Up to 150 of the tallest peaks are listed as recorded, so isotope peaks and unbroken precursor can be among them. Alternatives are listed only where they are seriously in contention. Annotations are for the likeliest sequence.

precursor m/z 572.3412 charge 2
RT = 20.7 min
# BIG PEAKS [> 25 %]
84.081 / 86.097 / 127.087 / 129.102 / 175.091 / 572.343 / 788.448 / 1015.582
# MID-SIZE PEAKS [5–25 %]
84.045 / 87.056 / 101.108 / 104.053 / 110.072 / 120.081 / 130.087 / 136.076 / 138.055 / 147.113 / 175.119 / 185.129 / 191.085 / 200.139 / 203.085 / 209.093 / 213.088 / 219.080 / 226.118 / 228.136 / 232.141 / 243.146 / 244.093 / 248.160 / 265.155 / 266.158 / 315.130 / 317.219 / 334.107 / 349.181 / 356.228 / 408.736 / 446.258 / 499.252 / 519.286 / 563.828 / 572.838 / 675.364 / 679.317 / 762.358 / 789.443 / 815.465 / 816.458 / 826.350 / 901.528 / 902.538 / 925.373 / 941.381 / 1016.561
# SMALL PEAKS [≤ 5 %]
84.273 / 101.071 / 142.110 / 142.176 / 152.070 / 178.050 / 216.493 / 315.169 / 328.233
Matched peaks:
mz,ion
147.113,y_1
317.219,y_3
446.258,y_4
675.364,y_6
788.448,y_7
901.528,y_8
1015.582,y_9
243.146,b_2
356.228,b_3
129.102,y_1-H2O
130.087,y_1-NH3
226.118,b_2-NH3
101.108,a_1
328.233,a_3
563.828,p-NH3++
315.130,internal QEG
84.045,imm E-H2O
84.081,imm K-NH3
86.097,imm L/I
87.056,imm N
101.071,imm Q
902.538,y_8 iso1
Possible peptides:
1. KNILTQEGLK (prob. 0.99)
Modifications: none
Elemental formula: C50H90N14O16
Precursor mass error: +1.7 ppm
Explained intensity: 48%
Bonds covered: 7 of 9
Residues whose order the peaks leave open: T5-Q6, G8-L9

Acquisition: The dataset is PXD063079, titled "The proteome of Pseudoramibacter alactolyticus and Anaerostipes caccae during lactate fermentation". Species listed for the study: Anaerostipes caccae and Pseudoramibacter alactolyticus. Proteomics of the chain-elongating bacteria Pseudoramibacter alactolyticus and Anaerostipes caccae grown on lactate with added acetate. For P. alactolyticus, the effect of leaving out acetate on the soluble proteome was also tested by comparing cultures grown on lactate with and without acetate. Sample details: material: cells; time: mid-exponential phase. The digesting enzyme was trypsin. The fragmentation method was HCD, and the measurements were made on Q Exactive.